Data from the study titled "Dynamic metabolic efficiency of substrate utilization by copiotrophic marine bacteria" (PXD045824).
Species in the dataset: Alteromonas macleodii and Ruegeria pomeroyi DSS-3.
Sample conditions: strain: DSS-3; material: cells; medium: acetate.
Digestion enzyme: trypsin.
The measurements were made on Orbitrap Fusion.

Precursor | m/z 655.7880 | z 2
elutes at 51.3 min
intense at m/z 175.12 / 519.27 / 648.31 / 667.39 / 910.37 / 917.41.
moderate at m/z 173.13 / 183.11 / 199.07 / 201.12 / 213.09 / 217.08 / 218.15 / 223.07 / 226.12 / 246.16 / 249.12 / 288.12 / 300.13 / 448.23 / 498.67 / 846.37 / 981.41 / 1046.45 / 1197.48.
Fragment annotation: 175.12 [y1], 246.16 [y2], 448.23 [y4], 519.27 [y5], 648.31 [y6], 910.37 [y8], 981.41 [y9], 1197.48 [y11], 201.12 [b2], 917.41 [y9-CH4SO], 1046.45 [y10-CH4SO], 183.11 [b2-H2O], 173.13 [a2], 199.07 [internal SE-H2O], 217.08 [internal SE], 288.12 [internal SEA]
Top candidate: ISEADM[Oxidation]EAAMAR - 99%
Mods: oxidation on M6
Formula: C51H87N15O21S2
Calculated monoisotopic mass: 1309.5642 Da
Error: -2.1 ppm
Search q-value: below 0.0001
Protein: 3-hydroxybutyryl-CoA dehydrogenase (bhbD, Q5LVI4)
Location: 59-70
Observed mass: 1309.561 Da